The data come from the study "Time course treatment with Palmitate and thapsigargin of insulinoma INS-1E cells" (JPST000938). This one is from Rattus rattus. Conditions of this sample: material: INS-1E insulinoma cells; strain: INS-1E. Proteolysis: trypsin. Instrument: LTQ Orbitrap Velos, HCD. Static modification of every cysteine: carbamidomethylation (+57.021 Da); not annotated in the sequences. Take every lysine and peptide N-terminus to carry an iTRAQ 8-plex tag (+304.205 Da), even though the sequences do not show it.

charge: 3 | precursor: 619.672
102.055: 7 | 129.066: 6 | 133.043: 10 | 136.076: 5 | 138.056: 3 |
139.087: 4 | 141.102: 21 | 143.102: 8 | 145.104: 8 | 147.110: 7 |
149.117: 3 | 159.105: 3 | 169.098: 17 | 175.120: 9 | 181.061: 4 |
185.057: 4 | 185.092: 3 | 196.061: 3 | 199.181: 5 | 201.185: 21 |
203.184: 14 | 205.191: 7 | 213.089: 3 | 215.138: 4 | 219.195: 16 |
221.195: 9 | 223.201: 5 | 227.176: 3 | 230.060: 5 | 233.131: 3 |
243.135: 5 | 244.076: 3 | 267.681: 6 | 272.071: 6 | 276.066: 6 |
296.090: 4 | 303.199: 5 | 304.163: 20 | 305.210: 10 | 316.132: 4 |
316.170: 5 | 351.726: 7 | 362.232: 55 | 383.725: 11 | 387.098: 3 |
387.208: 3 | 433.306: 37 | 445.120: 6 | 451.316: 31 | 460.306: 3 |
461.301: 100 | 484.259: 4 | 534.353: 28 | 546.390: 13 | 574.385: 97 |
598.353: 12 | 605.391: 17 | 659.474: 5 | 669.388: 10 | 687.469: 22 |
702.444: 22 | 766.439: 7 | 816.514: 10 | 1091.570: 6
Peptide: GVLIECDPAM(ox)K
Probability correct: 99%
Other possibilities: none
Modifications: oxidation on M10 | Molecular formula: C66[13C]14H137N19[15N]2O24S2 | Monoisotopic mass: 1855.9997 Da | Matched intensity: 73% | Cleavages seen: 9 of 10 | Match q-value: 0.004 | Observed mass: 1855.994 Da | Residues whose order the peaks leave open: C6-D7
Matched peaks:
m/z 451.316: y1+
m/z 598.353: y2+
m/z 669.388: y3+
m/z 766.439: y4+
m/z 383.725: y4++
m/z 362.232: b1+
m/z 461.301: b2+
m/z 574.385: b3+
m/z 687.469: b4+
m/z 816.514: b5+
m/z 1091.570: b7+
m/z 534.353: y2-CH4SO+
m/z 605.391: y3-CH4SO+
m/z 702.444: y4-CH4SO+
m/z 351.726: y4-CH4SO++
m/z 433.306: a2+
m/z 546.390: a3+
m/z 659.474: a4+
m/z 141.102: int. PA-CO
m/z 169.098: int. PA
m/z 185.092: int. DP-CO
m/z 199.181: int. LI-CO
m/z 213.089: int. DP
m/z 215.138: int. IE-CO
m/z 227.176: int. LI
m/z 243.135: int. IE
m/z 276.066: int. CD
m/z 316.132: int. PAM(ox)
m/z 102.055: imm E
m/z 133.043: imm C(cam)
m/z 305.210: intact tag